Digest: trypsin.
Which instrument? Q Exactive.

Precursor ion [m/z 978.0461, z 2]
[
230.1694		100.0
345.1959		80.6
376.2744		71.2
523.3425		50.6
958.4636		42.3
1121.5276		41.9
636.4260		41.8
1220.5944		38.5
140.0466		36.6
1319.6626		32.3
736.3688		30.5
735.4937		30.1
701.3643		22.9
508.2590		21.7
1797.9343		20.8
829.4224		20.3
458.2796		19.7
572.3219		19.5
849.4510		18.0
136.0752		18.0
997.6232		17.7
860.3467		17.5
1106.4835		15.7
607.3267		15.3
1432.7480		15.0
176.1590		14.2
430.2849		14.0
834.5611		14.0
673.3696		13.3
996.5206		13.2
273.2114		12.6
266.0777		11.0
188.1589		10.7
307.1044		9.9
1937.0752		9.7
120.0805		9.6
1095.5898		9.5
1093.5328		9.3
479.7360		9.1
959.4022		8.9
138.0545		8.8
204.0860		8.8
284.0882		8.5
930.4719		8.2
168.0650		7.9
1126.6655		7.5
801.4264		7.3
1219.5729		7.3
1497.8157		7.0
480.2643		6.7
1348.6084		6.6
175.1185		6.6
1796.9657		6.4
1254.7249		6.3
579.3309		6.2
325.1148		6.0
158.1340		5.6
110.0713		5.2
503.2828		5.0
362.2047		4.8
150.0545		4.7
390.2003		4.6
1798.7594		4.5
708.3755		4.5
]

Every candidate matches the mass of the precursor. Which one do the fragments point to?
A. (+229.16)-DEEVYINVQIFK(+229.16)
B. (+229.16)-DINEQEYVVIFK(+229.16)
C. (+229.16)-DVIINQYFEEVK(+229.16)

The answer is B, (+229.16)-DINEQEYVVIFK(+229.16). Ion matches (b and y): 6 for A, 19 for B and 2 for C.

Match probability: 99%
Assignments: imm(F) at 120.08; imm(Y) at 136.08; whole tag at 230.17; b1 at 345.20; int YVV at 362.20; y1 at 376.27; a2 at 430.28; b2 at 458.28; y2 at 523.34; b3 at 572.32; y3 at 636.43; a4 at 673.37; b4 at 701.36; y4 at 735.49; a5 at 801.43; b5 at 829.42; y5 at 834.56; a6 at 930.47; b6 at 958.46; y6 at 997.62; a7 at 1093.53; b7 at 1121.53; y7 at 1126.67; b8 at 1220.59; y8 at 1254.72; b9 at 1319.66; b10 at 1432.75; y10 at 1497.82